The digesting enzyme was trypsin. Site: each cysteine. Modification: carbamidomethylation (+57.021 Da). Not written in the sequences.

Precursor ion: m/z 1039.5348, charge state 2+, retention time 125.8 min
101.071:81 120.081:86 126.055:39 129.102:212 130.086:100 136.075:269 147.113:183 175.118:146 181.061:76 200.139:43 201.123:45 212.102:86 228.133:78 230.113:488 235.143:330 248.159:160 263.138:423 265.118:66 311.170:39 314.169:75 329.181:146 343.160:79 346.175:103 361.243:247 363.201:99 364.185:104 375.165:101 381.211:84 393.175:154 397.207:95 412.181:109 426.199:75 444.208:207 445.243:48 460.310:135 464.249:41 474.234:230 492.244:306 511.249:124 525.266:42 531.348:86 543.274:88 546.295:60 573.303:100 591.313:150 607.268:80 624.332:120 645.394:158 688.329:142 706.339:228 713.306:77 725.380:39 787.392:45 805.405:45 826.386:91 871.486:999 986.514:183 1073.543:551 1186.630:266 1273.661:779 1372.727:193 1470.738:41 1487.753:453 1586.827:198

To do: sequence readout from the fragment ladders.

Charge 2+ and m/z 1039.5348 put the neutral mass of the precursor at 2077.055 Da.

y series, C-terminal end first, starting from the mass of water plus a proton (19.018):
y1 147.113: +128.095 = K
y2 248.159: +101.046 = T
y3 361.243: +113.084 = L/I
y4 460.310: +99.067 = V
y5 531.348: +71.038 = A
y6 645.394: +114.046 = N
y8 871.486: +226.092 = maybe E + P; order not shown
y9 986.514: +115.028 = D
y10 1073.543: +87.029 = S
y11 1186.630: +113.087 = L/I
y12 1273.661: +87.031 = S
y13 1372.727: +99.066 = V
y14 1487.753: +115.026 = D
y15 1586.827: +99.074 = V
From the end of the y ladder to the whole peptide (MH+): 491.24 = a gap that this step does not resolve

b series read N-terminus first; origin at a proton (1.007):
b2 263.138: +262.131 = maybe V + Y; order not shown
b3 364.185: +101.047 = T
b4 492.244: +128.059 = Q
b5 591.313: +99.069 = V
b6 706.339: +115.026 = D
b7 805.405: +99.066 = V

Sequence with mass gaps: <262.131>TQVDVSLSD<226.092>NAVLTK. Leu and Ile weigh the same, so both are written L.

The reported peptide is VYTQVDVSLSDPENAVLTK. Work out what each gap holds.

VY weighs 262.132, for the gap of 262.131.
PE weighs 226.095, for the gap of 226.092.
Peptide mass: 2077.058 Da (calculated).

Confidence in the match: 99%
Interpreted peaks: 101.071 immonium Q; 129.102 y(1)-H2O; 130.086 y(1)-NH3; 136.075 immonium Y; 147.113 y(1); 200.139 internal QV-CO; 201.123 internal SL; 212.102 internal TQ-H2O; 228.133 internal QV; 230.113 internal TQ; 235.143 a(2); 248.159 y(2); 263.138 b(2); 265.118 internal YT; 311.170 internal TQV-H2O; 314.169 internal VDV; 329.181 internal TQV; 343.160 internal QVD; 346.175 b(3)-H2O; 361.243 y(3); 364.185 b(3); 375.165 internal YTQ-H2O; 393.175 internal YTQ; 412.181 internal PENA; 444.208 internal TQVD; 460.310 y(4); 464.249 a(4); 474.234 b(4)-H2O; 492.244 b(4); 511.249 internal PENAV; 531.348 y(5); 573.303 b(5)-H2O; 591.313 b(5); 624.332 internal PENAVL; 645.394 y(6); 688.329 b(6)-H2O; 706.339 b(6); 787.392 b(7)-H2O; 805.405 b(7); 871.486 y(8); 986.514 y(9); 1073.543 y(10); 1186.630 y(11); 1273.661 y(12); 1372.727 y(13); 1470.738 y(14)-NH3; 1487.753 y(14); 1586.827 y(15)